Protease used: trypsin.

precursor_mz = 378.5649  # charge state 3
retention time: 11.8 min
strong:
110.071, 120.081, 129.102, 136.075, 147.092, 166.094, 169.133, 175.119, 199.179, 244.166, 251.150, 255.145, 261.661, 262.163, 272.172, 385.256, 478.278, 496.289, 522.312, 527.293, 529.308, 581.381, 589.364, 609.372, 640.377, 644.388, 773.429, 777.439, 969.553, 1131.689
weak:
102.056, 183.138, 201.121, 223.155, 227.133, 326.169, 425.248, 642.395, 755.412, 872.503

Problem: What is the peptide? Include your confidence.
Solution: RQLELHLPK - 0.98

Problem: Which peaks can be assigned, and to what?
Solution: 110.071: imm. H; 129.102: y1-H2O; 969.553: b8-H2O; 640.377: b5; 777.439: b6; 527.293: b4; 255.145: b4-H2O++; 244.166: y2; 872.503: b7-H2O; 102.056: imm. E

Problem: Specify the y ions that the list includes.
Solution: y2.

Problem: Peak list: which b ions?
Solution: b4, b5 and b6.

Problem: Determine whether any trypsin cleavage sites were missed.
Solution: 1 skipped, after R1.

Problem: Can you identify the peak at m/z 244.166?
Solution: At m/z 244.166: y2, corresponding to the last 2 residues (PK), charge 1+.